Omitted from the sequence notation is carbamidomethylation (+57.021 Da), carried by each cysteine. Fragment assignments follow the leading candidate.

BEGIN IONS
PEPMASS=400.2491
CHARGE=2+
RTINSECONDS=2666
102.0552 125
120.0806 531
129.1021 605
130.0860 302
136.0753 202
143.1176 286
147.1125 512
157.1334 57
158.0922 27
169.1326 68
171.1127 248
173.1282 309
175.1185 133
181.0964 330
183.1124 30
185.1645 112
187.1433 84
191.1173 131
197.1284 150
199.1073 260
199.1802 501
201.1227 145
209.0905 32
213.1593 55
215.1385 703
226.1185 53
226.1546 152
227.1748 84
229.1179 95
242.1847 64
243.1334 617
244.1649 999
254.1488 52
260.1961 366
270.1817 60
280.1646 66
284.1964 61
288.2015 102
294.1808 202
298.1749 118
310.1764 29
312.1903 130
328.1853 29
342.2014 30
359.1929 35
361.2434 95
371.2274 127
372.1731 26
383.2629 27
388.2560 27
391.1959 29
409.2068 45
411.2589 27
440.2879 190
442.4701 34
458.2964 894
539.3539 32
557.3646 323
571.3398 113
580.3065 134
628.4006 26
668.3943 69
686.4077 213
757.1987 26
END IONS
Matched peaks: 147.1125 y1, 260.1961 y2, 361.2434 y3, 458.2964 y4, 557.3646 y5, 686.4077 y6, 243.1334 b2, 342.2014 b3, 129.1021 y1-H2O, 130.0860 y1-NH3, 242.1847 y2-H2O, 440.2879 y4-H2O, 539.3539 y5-H2O, 270.1817 y5-H2O^2, 668.3943 y6-H2O, 215.1385 a2, 280.1646 internal VPT-H2O, 294.1808 internal PTI-H2O, 298.1749 internal VPT, 312.1903 internal PTI, 411.2589 internal VPTI, 102.0552 imm. E
Putative peptide: IEVPTIK (very high)
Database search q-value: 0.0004 | Precursor neutral mass: 798.484 Da | Residues whose order the peaks leave open: none

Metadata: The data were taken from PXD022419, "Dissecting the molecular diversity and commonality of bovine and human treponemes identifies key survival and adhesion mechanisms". Sample details: material: cell pellet. The peptides come from proteins digested with trypsin. The mass spectrometer used for acquisition was Q Exactive.